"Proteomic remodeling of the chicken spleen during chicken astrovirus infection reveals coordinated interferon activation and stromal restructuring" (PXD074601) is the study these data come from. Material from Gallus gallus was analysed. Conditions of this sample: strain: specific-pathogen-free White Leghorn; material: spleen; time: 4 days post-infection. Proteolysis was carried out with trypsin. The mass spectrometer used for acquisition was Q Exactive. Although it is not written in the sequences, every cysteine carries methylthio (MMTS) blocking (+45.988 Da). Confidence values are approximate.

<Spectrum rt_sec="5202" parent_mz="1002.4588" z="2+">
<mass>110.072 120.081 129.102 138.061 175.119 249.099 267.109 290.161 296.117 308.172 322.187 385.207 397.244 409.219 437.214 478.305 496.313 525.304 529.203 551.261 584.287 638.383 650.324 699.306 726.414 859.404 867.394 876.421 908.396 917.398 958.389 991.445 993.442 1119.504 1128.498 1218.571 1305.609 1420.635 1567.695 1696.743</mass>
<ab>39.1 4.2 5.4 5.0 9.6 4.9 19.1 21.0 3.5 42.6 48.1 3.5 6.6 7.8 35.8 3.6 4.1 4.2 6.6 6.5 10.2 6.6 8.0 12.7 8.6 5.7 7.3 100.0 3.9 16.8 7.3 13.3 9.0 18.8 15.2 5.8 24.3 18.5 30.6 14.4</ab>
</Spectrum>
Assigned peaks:
y1 +R 175.119
y2 +F 322.187
y4 +ND 551.261
y5 +V 650.324
y7 +PE 876.421
y8 +D 991.445
y9 +Q 1119.504
y10 +V 1218.571
y11 +S 1305.609
y12 +D 1420.635
y14 +EF 1696.743
y15 2+ +H 917.398
b3 +GLH 308.172
b4 +E 437.214
b5 +F 584.287
b6 +D 699.306
b10 1128.498
b14 1567.695
y7-NH3 859.404
y15-H2O 2+ 908.396
b3-H2O 290.161
b8-H2O 867.394
a4 409.219
prec-H2O 2+ 993.442
internal-HE-H2O 249.099
internal-HE 267.109
internal-HEFD 529.203
H immonium 110.072
F immonium 120.081
Likeliest peptide: GLHEFDSVQDPEVNDFR, probability 99%
Formula: C87H126N24O31
Backbone bonds with an ion: 14 of 16
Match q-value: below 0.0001
Precursor neutral mass: 2002.903 Da
Order taken from the database: G1-L2, P11-E12